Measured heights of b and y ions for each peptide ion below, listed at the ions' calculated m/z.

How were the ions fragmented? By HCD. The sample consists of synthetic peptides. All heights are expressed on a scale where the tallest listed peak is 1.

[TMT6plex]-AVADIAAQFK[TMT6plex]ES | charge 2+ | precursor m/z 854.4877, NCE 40
```text
301.207, 0.67 = b1
400.276, 0.36 = b2
471.313, 0.16 = b3
586.340, 1.00 = b4
592.350, 0.17 = y3
699.424, 0.26 = b5
737.445, 0.05 = b10^2
739.419, 0.16 = y4
770.461, 0.27 = b6
801.966, 0.02 = b11^2
841.498, 0.17 = b7
867.477, 0.08 = y5
938.514, 0.09 = y6
969.557, 0.10 = b8
1009.552, 0.09 = y7
1116.625, 0.03 = b9
1122.636, 0.07 = y8
1237.663, 0.02 = y9
1308.700, 0.03 = y10
1407.768, 0.02 = y11
```

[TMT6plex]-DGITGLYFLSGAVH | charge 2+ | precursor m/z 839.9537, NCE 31
```text
156.077, 1.00 = y1
255.145, 0.28 = y2
326.182, 0.05 = y3
345.197, 0.06 = b1
383.204, 0.10 = y4
402.219, 0.02 = b2
470.236, 0.12 = y5
515.303, 0.09 = b3
583.320, 0.05 = y6
616.350, 0.05 = b4
673.372, 0.06 = b5
730.388, 0.04 = y7
786.456, 0.20 = b6
893.452, 0.02 = y8
949.519, 0.33 = b7
1063.557, 0.02 = y10
1096.588, 0.28 = b8
1209.672, 0.14 = b9
1296.704, 0.07 = b10
1334.710, 0.01 = y13
1353.725, 0.05 = b11
1424.762, 0.19 = b12
1523.831, 0.21 = b13
```

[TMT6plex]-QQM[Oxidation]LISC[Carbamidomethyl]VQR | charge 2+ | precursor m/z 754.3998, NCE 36
```text
175.119, 0.79 = y1
303.178, 0.07 = y2
358.229, 1.00 = b1
486.287, 0.57 = b2
562.277, 0.09 = y4
633.323, 0.17 = b3
649.309, 0.45 = y5
746.407, 0.32 = b4
762.393, 0.26 = y6
859.491, 0.18 = b5
875.477, 0.38 = y7
1150.571, 0.06 = y9
1333.681, 0.06 = b9
```

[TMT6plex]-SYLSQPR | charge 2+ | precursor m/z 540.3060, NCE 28
```text
272.172, 0.33 = y2
317.202, 0.33 = b1
480.266, 0.33 = b2
593.350, 0.33 = b3
680.382, 0.33 = b4
808.440, 1.00 = b5
```

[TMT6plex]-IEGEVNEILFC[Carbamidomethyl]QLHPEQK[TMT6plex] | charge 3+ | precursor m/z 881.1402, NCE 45
```text
343.254, 0.29 = b1
365.718, 0.02 = y4^2
376.276, 0.37 = y1
472.297, 0.30 = b2
504.334, 0.34 = y2
529.318, 0.13 = b3
633.377, 0.21 = y3
658.361, 0.90 = b4
730.430, 0.86 = y4
757.429, 0.49 = b5
867.489, 0.03 = y5
871.472, 0.58 = b6
1000.515, 1.00 = b7
1113.599, 0.26 = b8
1226.683, 0.10 = b9
1373.751, 0.03 = b10
```

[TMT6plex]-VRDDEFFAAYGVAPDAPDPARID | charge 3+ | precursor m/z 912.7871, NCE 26
```text
300.687, 0.03 = b3^2
358.200, 0.04 = b4^2
392.203, 0.01 = y7^2
403.230, 0.01 = y3
422.722, 0.02 = b5^2
427.722, 0.01 = y8^2
533.762, 0.24 = y10^2
569.280, 0.15 = y11^2
569.790, 0.10 = b7^2
571.320, 0.38 = y5
605.309, 0.13 = b8^2
640.827, 0.34 = b9^2
647.325, 0.01 = y13^2
715.394, 0.01 = b4
722.359, 0.26 = b10^2
728.857, 0.03 = y14^2
750.870, 0.48 = b11^2
783.400, 0.16 = y7
800.404, 0.60 = b12^2
835.922, 1.00 = b13^2
854.437, 0.22 = y8
941.962, 0.16 = b15^2
969.464, 0.03 = y9
977.481, 0.08 = b16^2
1066.516, 0.53 = y10
1083.521, 0.15 = b18^2
1137.553, 0.20 = y11
1138.573, 0.09 = b7
1209.610, 0.03 = b8
1236.622, 0.03 = y12
1280.647, 0.06 = b9
1293.643, 0.09 = y13
1443.711, 0.03 = b10
1456.707, 0.03 = y14
1500.732, 0.02 = b11
1599.800, 0.04 = b12
1670.838, 0.03 = b13
```

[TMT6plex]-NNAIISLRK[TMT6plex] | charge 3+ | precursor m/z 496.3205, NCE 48
```text
266.692, 0.02 = y2^2
323.234, 0.02 = y3^2
344.213, 0.30 = b1
366.750, 0.02 = y4^2
376.276, 0.56 = y1
423.292, 0.03 = y5^2
458.256, 1.00 = b2
479.834, 0.01 = y6^2
515.353, 0.15 = y7^2
529.293, 0.89 = b3
532.377, 0.01 = y2
556.343, 0.02 = b8^2
572.374, 0.02 = y8^2
642.377, 0.33 = b4
732.493, 0.04 = y4
755.461, 0.06 = b5
842.493, 0.03 = b6
845.577, 0.04 = y5
958.661, 0.02 = y6
```

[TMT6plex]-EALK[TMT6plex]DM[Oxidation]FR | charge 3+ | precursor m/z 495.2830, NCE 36
```text
175.119, 0.28 = y1
322.187, 0.08 = y2
359.213, 0.08 = b1
430.250, 0.12 = b2
450.800, 0.16 = b4^2
469.223, 0.08 = y3
508.313, 1.00 = b5^2
543.334, 0.04 = b3
581.831, 0.08 = b6^2
655.365, 0.04 = b7^2
```

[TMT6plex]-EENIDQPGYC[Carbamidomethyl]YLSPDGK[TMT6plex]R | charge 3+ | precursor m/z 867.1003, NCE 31
```text
175.119, 0.11 = y1
295.203, 1.00 = y3^2
488.255, 0.11 = b2
589.398, 0.22 = y3
602.298, 0.11 = b3
715.382, 0.11 = b4
801.478, 0.11 = y5
821.416, 0.33 = y12^2
830.409, 0.78 = b5
885.446, 0.44 = y13^2
888.510, 0.22 = y6
958.468, 0.56 = b6
```

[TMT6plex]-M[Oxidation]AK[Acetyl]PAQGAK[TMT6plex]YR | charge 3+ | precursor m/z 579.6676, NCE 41
```text
175.119, 0.39 = y1
309.678, 0.12 = b3^2
338.182, 0.07 = y2
348.224, 0.04 = y3^2
377.206, 0.06 = b1
383.742, 0.04 = y4^2
412.253, 0.09 = y5^2
448.243, 0.06 = b2
476.282, 0.09 = y6^2
560.327, 1.00 = y8^2
618.348, 0.20 = b3
645.380, 0.35 = y9^2
680.899, 0.61 = y10^2
823.499, 0.30 = y5
951.557, 0.13 = y6
1022.594, 0.10 = y7
1119.647, 0.94 = y8
```

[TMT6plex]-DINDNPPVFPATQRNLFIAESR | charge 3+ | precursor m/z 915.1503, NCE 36
```text
175.119, 0.23 = y1
262.151, 0.81 = y2
345.197, 0.50 = b1
458.281, 0.19 = b2
462.231, 0.08 = y4
572.324, 0.19 = b3
575.315, 0.04 = y5
687.351, 1.00 = b4
722.383, 0.08 = y6
751.907, 0.12 = y13^2
801.394, 0.92 = b5
825.442, 0.08 = y14^2
835.467, 0.08 = y7
898.447, 0.12 = b6
923.502, 0.15 = y16^2
949.510, 0.12 = y8
954.992, 0.04 = b15^2
972.029, 0.65 = y17^2
1011.534, 0.04 = b16^2
1029.050, 0.85 = y18^2
1085.068, 0.08 = b17^2
1086.563, 0.08 = y19^2
1094.568, 0.15 = b8
1141.610, 0.04 = b18^2
1143.585, 0.15 = y20^2
1177.129, 0.04 = b19^2
1200.127, 0.19 = y21^2
1241.636, 0.27 = b9
1285.166, 0.08 = b21^2
```